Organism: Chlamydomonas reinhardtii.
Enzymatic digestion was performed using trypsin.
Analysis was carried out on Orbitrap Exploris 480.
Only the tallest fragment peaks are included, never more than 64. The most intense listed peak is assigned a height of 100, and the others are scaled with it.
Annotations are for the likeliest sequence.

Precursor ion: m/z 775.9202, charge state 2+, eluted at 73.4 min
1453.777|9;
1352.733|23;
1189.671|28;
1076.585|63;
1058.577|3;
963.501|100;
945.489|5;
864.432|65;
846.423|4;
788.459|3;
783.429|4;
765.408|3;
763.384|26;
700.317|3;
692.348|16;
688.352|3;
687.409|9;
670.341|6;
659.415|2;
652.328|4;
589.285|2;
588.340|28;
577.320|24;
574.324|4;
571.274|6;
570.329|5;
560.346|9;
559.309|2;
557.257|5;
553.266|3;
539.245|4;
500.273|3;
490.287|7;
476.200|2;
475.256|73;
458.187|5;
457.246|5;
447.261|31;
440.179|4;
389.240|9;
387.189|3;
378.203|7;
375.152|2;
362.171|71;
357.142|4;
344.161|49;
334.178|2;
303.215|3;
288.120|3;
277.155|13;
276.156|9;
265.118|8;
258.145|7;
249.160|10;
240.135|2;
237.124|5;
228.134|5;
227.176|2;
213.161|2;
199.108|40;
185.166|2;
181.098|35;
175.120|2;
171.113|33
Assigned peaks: a2 at 171.11, b2-H2O at 181.10, IV-CO internal at 185.17, b2 at 199.11, IV internal at 213.16, LI internal at 227.18, TY-CO internal at 237.12, YL-CO internal at 249.16, y2-H2O at 258.15, TY internal at 265.12, y2 at 276.16, YL internal at 277.16, TAD internal at 288.12, a3 at 334.18, b3-H2O at 344.16, b3 at 362.17, TADS internal at 375.15, TYL internal at 378.20, VTAD internal at 387.19, y3 at 389.24, a4 at 447.26, b4-H2O at 457.25, b4 at 475.26, y4 at 490.29, y5-H2O at 559.31, a5 at 560.35, b5-H2O at 570.33, y5 at 577.32, b5 at 588.34, a6 at 659.42, b6 at 687.41, y6 at 692.35, y7 at 763.38, b7 at 788.46, y8-H2O at 846.42, y8 at 864.43, y9-H2O at 945.49, y9 at 963.50, y10-H2O at 1058.58, y10 at 1076.59, y11 at 1189.67, y12 at 1352.73, y13 at 1453.78
Leading candidate: PTYLIVTADSTIEK 99%
Matched intensity: 92%
Backbone bonds with an ion: 12 of 13
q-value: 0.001
Protein: Cytochrome b6-f complex iron-sulfur subunit, chloroplastic (petC, P49728)
Species: Chlamydomonas reinhardtii
Cleavage: one end was not made by the enzyme